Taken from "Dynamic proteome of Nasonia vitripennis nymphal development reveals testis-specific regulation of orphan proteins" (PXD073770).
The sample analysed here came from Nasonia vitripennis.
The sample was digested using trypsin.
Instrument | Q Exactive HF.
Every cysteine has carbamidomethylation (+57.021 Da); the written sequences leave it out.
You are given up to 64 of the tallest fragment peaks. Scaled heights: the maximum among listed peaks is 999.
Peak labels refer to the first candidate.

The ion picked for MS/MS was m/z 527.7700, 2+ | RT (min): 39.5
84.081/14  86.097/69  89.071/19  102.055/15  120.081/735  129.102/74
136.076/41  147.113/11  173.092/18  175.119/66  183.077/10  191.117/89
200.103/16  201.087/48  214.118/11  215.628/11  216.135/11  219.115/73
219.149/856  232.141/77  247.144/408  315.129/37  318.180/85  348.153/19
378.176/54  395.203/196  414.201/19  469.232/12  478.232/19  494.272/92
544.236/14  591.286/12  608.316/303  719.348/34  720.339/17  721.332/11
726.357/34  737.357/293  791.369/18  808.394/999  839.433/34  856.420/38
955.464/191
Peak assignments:
175.119	y1 +R
232.141	y2 +G
395.203	y3 +Y
494.272	y4 +V
608.316	y5 +N
737.357	y6 +E
808.394	y7 +A
955.464	y8 +F
478.232	y8(2+)
247.144	b2 +VF
318.180	b3 +A
378.176	y3-NH3
591.286	y5-NH3
719.348	y6-H2O
791.369	y7-NH3
469.232	y8-H2O(2+)
544.236	b5-NH3
219.149	a2
173.092	AE-CO internal
183.077	AE-H2O internal
191.117	FA-CO internal
201.087	AE internal
214.118	NV internal
219.115	FA internal
315.129	AEN internal
348.153	FAE internal
414.201	AENV internal
102.055	Imm-E
120.081	Imm-F
136.076	Imm-Y
Top candidate: VFAENVYGR [high, 99%]
Calculated monoisotopic mass: 1053.5243 Da
Explained intensity: 93%
Bonds covered: 8 of 8
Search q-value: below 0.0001
Neutral mass: 1053.525 Da
Order not shown by the fragments: none